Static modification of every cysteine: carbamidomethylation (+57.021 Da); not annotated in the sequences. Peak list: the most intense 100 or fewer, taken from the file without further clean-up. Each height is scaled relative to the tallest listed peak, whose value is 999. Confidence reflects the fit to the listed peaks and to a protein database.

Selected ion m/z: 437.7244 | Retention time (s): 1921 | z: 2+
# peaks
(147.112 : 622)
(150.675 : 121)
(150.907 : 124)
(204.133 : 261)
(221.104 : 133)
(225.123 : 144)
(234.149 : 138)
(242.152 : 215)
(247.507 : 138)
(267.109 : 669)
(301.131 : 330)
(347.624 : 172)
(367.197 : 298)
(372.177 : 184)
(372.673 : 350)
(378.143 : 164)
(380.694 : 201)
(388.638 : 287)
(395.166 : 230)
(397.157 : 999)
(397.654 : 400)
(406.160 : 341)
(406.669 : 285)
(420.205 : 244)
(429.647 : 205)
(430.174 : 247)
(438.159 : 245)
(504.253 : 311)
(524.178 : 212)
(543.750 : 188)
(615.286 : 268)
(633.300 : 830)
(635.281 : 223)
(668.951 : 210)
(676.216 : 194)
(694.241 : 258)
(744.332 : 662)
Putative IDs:
* LQEHYGK: high
Modifications: none
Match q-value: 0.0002
Species: Bdellovibrio bacteriovorus
Measured neutral mass: 873.434 Da
Order not fixed by the main ion series: L1-Q2
Interpreted peaks: 633.300 is y5; 744.332 is y6-NH3; 147.112 is y1; 372.673 is y6-NH3^2; 504.253 is y4; 367.197 is y3; 615.286 is y5-H2O; 204.133 is y2; 430.174 is int EHY; 395.166 is int QEH; 242.152 is b2; 372.177 is y6-H2O^2; 225.123 is b2-NH3

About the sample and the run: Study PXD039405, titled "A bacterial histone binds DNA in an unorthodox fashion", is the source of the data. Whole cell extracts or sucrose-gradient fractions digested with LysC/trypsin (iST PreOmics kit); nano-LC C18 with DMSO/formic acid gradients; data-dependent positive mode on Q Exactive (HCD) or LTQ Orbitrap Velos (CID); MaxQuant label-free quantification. Recorded for this sample: organism: Bdellovibrio bacteriovorus; material: cells; extract: whole cell extract; method: Q Exactive, HCD, 120 min gradient. The digestion used trypsin. The data were collected using HCD fragmentation.